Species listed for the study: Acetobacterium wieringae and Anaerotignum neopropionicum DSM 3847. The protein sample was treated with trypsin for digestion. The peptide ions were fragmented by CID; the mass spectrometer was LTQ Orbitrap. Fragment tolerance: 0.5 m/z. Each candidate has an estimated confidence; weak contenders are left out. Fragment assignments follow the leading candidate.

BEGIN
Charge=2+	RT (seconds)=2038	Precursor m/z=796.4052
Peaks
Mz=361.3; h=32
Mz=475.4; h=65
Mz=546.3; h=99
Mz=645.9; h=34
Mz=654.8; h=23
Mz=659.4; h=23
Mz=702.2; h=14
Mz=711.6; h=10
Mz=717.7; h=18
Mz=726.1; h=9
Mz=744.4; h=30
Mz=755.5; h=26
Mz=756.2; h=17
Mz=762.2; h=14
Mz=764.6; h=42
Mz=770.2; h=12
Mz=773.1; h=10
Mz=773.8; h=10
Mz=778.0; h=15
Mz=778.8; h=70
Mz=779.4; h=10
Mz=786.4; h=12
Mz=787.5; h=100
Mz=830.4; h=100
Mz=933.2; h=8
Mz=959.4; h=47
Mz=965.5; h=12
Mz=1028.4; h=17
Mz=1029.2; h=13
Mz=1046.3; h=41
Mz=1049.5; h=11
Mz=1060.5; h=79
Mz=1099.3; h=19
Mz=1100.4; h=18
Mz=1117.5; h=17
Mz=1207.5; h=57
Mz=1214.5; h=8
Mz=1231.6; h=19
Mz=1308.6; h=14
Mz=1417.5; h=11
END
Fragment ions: 361.3 [y2], 546.3 [y4], 659.4 [y5], 830.4 [y7], 959.4 [y8], 1060.5 [y9], 1207.5 [y10], 1308.6 [y11], 654.8 [y11(2+)], 711.6 [y12(2+)], 1117.5 [b11], 1231.6 [b12], 1417.5 [b13], 755.5 [y6-H2O], 744.4 [b7-H2O], 1214.5 [b12-NH3], 787.5 [prec-H2O(2+)]
Sequence: LGLTM[+15.9949]TEGNIANWR
Est. probability: 99%
Also possible: none
Modified residues: oxidation on M5; Theoretical neutral mass: 1590.7824 Da; Bond coverage: 11 of 13; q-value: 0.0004; Observed mass: 1590.796 Da